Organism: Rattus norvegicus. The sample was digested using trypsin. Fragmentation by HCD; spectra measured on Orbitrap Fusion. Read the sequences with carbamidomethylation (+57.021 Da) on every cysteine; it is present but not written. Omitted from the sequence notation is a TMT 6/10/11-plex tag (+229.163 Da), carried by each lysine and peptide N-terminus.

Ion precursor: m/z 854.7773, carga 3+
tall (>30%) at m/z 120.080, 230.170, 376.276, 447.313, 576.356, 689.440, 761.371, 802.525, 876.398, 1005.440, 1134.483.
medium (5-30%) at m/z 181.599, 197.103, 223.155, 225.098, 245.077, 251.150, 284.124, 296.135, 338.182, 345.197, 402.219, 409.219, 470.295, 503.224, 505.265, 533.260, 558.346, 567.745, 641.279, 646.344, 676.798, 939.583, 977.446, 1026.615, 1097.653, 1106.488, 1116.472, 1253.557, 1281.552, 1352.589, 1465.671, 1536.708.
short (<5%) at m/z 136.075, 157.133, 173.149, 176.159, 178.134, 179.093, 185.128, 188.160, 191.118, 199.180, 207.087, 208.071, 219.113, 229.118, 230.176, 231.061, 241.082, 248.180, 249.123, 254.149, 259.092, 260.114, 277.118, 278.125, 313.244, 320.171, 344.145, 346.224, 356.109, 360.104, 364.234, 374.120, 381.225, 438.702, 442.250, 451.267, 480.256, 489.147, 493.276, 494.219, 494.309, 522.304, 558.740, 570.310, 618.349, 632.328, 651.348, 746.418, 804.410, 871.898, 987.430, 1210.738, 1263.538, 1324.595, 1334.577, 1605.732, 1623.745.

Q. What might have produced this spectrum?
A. DGMLDDEEFALASHLIEAK (0.99)

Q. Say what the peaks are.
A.
120.08	imm F
157.13	internal AL-28
185.13	internal AL
191.12	internal FA-28
197.10	internal SH-28
207.09	internal SH-18
219.11	internal FA
223.16	internal HL-28
225.10	internal SH
229.12	internal LD
230.17	whole tag
231.06	internal DD
241.08	internal EE-18
245.08	internal DE
249.12	internal EF-28
251.15	internal HL
259.09	internal EE
277.12	internal EF
278.13	internal ASH-18
296.14	internal ASH
320.17	internal SHL-18
338.18	internal SHL
344.15	internal LDD
345.20	b1
356.11	internal DEE-18
360.10	internal DDE
364.23	internal HLI
374.12	internal DEE
376.28	y1
402.22	b2
409.22	internal LASH
447.31	y2
451.27	internal SHLI
470.30	y6^2
489.15	internal DDEE
493.28	internal HLIE
505.27	a3
533.26	b3
558.35	y3-18
576.36	y3
618.35	a4
646.34	b4
689.44	y4
761.37	b5
802.53	y5
871.90	b14-18^2
876.40	b6
939.58	y6
977.45	a7
987.43	b7-18
1005.44	b7
1026.62	y7
1097.65	y8
1106.49	a8
1116.47	b8-18
1134.48	b8
1210.74	y9
1253.56	a9
1263.54	b9-18
1281.55	b9
1324.60	a10
1334.58	b10-18
1352.59	b10
1465.67	b11
1536.71	b12
1605.73	b13-18
1623.75	b13

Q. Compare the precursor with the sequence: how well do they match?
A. The m/z calculates to 854.7769, so the error is +0.5 ppm.